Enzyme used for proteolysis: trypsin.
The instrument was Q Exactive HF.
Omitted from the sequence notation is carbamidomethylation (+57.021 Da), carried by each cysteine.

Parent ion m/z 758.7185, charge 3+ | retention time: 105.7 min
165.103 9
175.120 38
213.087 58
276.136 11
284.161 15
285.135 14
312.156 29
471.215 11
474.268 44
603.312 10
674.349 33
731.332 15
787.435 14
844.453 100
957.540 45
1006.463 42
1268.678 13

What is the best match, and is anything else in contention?
FHWIM(+15.99)FQPDVIGLAEGIER
Estimated confidence: 99%

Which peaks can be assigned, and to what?
y1 175.12
PD internal 213.09
FQ internal 276.14
b2 285.14
PDV internal 312.16
b3 471.22
y4 474.27
y5 603.31
y6 674.35
b5 731.33
y7 787.44
y8 844.45
y9 957.54
b7 1006.46
y12 1268.68

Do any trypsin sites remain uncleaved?
No missed sites.

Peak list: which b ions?
b2, b3, b5 and b7.

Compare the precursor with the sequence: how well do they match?
Referenced to the computed m/z of 758.7174, the error is +1.5 ppm.

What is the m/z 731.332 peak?
m/z 731.332 = b5; the first 5 residues (FHWIM), charge 1+.